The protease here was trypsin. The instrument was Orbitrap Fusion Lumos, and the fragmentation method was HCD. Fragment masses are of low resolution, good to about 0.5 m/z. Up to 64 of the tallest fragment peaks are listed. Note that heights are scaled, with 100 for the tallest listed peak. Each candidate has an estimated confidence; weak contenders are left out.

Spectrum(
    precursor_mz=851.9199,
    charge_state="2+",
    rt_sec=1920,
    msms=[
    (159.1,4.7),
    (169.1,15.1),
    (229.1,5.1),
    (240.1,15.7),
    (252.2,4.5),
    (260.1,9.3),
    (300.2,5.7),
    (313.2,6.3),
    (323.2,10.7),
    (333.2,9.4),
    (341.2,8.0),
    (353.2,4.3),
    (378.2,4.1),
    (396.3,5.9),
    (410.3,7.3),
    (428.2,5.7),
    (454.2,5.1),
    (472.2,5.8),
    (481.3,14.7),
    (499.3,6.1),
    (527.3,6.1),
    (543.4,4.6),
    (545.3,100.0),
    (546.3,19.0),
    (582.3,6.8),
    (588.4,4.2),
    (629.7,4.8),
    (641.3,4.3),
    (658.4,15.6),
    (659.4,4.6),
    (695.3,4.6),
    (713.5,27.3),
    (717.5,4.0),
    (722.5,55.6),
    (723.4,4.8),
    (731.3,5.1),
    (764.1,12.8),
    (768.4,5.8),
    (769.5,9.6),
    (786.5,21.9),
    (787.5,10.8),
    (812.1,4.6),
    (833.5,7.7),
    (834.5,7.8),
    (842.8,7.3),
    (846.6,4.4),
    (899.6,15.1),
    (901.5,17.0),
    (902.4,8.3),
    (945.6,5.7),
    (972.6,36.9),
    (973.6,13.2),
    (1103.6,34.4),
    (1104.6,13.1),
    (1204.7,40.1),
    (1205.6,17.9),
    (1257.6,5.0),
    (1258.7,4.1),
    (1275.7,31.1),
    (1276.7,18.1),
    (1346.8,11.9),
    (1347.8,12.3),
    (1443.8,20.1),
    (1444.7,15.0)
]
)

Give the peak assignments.
159.1 is b2, 260.1 is b3, 333.2 is y3, 410.3 is b5-H2O, 428.2 is b5, 481.3 is b6-H2O, 499.3 is b6, 527.3 is y5-H2O, 543.4 is y10-H2O^2, 545.3 is y5, 546.3 is y5+i, 582.3 is b7-H2O, 658.4 is y6, 659.4 is y6+i, 722.5 is y14^2, 731.3 is b8, 764.1 is y15-H2O^2, 768.4 is y7-H2O, 769.5 is y7-NH3, 786.5 is y7, 787.5 is y7+i, 899.6 is b10-H2O, 901.5 is y8, 902.4 is y8+i, 972.6 is y9, 973.6 is y9+i, 1103.6 is y10, 1104.6 is y10+i, 1204.7 is y11, 1205.6 is y11+i, 1257.6 is y12-H2O, 1275.7 is y12, 1276.7 is y12+i, 1346.8 is y13, 1347.8 is y13+i, 1443.8 is y14, 1444.7 is y14+i

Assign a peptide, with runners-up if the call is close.
TGTPAATMADQIPDSVK
Confidence: very strong
Other possibilities: none

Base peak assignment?
m/z 545.3 corresponds to y5, i.e. the last 5 residues (PDSVK), charge 1+.